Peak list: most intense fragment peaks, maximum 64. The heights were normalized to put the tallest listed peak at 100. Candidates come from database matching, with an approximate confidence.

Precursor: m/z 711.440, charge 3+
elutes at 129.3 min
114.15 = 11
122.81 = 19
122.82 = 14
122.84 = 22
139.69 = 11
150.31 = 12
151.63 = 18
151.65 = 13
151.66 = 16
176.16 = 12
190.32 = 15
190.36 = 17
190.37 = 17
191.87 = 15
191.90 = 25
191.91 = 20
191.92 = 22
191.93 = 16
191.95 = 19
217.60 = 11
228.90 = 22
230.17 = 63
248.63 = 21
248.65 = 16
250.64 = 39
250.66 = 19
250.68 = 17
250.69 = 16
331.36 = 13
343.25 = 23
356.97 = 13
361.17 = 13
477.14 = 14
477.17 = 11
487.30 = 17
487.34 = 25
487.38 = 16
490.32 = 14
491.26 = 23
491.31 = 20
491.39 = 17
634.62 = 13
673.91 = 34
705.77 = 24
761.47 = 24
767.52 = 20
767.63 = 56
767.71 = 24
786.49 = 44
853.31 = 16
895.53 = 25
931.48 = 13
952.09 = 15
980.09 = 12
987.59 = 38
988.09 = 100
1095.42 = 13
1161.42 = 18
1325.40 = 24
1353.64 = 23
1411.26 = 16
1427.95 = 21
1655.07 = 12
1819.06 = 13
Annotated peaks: 230.17 = cleaved tag; 786.49 = y5; 673.91 = b8²⁺; 895.53 = y12²⁺; 705.77 = precursor-NH3³⁺; 343.25 = b1; 490.32 = b2
Match: [TMT6plex]-IFALNSNK[TMT6plex]PLAEK[TMT6plex] (prob. 85%); alternatively something unlisted (prob. 15%)
Elemental formula: C90[13C]12H169N20[15N]3O25
Share of listed intensity explained: 17%
Bonds covered: 3 of 12
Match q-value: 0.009
From protein: Ribose-phosphate pyrophosphokinase (prs, A0A0D6U4Z4)
Precursor neutral mass: 2131.298 Da
Residues the ladder does not order: A3-K8, P9-K13

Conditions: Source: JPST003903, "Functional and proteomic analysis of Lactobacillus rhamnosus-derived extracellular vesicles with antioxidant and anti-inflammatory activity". Species of origin: Lacticaseibacillus rhamnosus. Protease: trypsin. Fragmentation type: HCD.